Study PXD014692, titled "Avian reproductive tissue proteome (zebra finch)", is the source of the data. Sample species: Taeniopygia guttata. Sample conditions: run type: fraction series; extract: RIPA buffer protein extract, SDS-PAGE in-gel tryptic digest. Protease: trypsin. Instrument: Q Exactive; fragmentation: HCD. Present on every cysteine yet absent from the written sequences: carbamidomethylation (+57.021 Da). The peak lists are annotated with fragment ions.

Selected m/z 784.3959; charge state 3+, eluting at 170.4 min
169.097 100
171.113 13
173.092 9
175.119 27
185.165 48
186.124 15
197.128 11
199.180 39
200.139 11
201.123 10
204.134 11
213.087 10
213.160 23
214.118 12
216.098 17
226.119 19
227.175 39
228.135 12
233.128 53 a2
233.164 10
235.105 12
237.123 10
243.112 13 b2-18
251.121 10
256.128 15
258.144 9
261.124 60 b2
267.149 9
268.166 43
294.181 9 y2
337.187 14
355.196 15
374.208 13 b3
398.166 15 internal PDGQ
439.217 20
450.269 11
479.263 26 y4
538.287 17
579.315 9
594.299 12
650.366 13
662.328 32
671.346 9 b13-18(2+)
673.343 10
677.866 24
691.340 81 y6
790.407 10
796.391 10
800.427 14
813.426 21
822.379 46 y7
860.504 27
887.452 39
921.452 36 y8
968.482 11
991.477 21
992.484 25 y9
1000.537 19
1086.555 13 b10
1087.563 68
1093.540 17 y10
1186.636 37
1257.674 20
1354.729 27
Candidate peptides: {"(ac)-AFIGKPAPDFTATAVMPDGQFK": "highly likely, 90%"}
Chemical formula: C109H163N25O31S
Theoretical neutral mass: 2350.1668 Da
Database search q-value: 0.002